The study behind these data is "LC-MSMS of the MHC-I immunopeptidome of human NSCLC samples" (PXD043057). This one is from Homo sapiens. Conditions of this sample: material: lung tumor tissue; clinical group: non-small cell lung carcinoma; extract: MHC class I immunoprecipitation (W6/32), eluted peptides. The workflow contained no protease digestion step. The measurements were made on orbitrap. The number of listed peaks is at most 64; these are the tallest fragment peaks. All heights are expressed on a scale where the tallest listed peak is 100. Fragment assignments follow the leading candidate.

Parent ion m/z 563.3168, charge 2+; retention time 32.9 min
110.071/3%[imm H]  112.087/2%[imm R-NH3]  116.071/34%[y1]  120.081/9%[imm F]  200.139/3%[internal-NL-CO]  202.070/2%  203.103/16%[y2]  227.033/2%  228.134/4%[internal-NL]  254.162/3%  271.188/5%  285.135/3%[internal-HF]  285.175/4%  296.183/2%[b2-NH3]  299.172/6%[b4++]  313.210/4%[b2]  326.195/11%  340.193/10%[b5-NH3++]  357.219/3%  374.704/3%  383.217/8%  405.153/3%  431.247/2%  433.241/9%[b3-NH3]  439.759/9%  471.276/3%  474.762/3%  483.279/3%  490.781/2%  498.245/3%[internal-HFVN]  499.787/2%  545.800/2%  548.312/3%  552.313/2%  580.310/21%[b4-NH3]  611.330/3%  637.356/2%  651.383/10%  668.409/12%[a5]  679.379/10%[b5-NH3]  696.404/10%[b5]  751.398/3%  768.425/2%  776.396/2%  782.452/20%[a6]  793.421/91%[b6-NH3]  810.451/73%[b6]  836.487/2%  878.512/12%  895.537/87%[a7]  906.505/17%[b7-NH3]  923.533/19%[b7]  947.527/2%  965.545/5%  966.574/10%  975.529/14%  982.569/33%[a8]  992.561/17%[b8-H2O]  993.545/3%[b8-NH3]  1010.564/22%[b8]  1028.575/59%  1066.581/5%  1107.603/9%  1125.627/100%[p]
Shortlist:
1. RRHFVNLSP, probability 99%
Formula: C50H80N18O12
Error: -1.1 ppm
Intensity explained: 75%
Bonds covered: 6 of 8
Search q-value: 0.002
Species: Homo sapiens
Observed mass: 1124.619 Da
Order not fixed by the main ion series: H3-F4